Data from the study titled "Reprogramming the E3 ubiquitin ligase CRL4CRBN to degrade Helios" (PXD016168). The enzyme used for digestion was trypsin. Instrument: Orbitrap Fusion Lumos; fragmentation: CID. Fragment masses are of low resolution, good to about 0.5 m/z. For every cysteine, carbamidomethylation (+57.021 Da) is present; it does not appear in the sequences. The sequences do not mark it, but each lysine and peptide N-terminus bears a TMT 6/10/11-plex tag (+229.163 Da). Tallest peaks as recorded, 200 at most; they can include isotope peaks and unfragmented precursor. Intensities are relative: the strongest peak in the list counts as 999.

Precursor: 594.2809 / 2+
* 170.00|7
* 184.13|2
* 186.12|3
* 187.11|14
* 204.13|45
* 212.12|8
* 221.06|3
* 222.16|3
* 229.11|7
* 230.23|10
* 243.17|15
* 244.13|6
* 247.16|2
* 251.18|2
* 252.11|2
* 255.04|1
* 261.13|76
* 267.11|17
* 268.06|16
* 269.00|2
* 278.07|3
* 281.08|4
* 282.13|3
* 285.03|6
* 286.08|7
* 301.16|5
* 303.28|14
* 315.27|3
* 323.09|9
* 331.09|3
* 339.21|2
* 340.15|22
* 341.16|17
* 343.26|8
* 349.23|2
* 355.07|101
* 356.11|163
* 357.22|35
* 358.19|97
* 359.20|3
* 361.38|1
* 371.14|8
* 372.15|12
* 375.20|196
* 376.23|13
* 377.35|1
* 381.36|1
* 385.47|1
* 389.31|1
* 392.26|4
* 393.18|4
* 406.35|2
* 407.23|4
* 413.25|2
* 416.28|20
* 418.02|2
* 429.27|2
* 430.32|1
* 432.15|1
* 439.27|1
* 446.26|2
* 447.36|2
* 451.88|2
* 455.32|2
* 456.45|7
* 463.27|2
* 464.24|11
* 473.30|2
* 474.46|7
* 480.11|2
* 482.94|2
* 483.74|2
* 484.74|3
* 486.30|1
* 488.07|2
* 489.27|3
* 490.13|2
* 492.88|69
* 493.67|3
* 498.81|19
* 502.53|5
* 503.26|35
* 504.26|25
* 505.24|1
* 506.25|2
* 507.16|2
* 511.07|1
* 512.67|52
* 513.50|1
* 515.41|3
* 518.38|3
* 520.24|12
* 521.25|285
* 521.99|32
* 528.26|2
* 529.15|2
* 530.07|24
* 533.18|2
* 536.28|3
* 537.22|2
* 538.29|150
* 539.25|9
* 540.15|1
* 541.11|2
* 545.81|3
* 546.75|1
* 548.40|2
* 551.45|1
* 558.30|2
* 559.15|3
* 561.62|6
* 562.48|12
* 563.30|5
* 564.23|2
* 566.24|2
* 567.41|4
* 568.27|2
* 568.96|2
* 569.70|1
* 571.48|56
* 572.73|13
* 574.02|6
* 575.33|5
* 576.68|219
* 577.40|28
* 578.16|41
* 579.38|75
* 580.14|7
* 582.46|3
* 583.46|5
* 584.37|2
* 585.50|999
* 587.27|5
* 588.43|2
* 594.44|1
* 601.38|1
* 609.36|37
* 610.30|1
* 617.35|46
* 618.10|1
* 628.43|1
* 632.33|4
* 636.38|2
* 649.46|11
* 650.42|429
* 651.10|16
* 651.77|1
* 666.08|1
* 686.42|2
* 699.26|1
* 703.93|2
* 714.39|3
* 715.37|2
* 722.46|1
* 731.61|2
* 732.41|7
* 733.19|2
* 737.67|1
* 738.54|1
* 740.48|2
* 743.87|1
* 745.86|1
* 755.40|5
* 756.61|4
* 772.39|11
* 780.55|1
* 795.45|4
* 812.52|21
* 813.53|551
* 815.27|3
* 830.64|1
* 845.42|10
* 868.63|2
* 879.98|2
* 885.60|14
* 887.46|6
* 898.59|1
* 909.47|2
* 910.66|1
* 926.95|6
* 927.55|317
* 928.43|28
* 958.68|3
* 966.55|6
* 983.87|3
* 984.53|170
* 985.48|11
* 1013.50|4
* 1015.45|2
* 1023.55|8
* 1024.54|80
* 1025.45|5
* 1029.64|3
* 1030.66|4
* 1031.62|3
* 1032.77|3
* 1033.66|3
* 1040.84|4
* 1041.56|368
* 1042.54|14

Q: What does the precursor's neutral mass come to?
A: By the relation M = (m/z − 1.00728) × 2, M is 1186.547 Da.

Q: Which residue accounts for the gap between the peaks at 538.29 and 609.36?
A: Difference 71.07, in line with alanine (A) (residue mass 71.04).

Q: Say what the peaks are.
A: y2 204.13 | y3 261.13 | y4 375.20 | y5 538.29 | y6 609.36 | b3 579.38 | b4 650.42 | b5 813.53 | b6 927.55 | b7 984.53 | b8 1041.56 | y4-17 358.19 | y5-17 521.25 | b8-17 1024.54 | parent-18(2+) 585.50 | y4-17 13C 359.20 | y4 13C 376.23 | y5 13C 539.25 | y6 13C 610.30 | b6 13C 928.43 | b7 13C 985.48 | b8-17 13C 1025.45 | b8 13C 1042.54

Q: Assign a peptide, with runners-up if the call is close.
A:
* ADYAYNGGQ | 0.99